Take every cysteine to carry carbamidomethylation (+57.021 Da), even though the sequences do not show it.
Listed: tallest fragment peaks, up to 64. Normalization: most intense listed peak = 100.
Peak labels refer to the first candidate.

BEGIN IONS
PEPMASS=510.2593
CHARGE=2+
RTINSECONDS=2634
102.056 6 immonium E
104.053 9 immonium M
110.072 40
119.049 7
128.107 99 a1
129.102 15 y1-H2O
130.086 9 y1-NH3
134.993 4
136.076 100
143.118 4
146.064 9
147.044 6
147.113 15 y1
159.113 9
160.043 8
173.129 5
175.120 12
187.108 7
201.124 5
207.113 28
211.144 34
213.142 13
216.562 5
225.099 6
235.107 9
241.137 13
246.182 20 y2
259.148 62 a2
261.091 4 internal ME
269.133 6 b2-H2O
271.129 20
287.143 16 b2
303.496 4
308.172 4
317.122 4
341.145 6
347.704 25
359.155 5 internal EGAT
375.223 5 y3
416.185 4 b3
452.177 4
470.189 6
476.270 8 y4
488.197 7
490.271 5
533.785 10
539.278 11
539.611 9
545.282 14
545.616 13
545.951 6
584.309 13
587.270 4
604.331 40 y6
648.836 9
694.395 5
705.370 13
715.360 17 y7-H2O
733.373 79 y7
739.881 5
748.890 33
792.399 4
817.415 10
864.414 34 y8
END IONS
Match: [Acetyl]-LMEGATEVK
Reliability: likely, 80%
Could also be: another sequence or form, long shot, 20%
Neutral mass: 1018.504 Da

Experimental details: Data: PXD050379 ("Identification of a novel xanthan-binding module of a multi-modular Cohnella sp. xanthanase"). The sample originates from Cohnella sp. The sample: strain: 56 VKM B-36720; genome: JAZDQE000000000; material: culture supernatant (secretome); extract: in-gel tryptic digest. Cleavage enzyme: trypsin. Spectra were acquired by HCD fragmentation; the instrument was Q Exactive HF.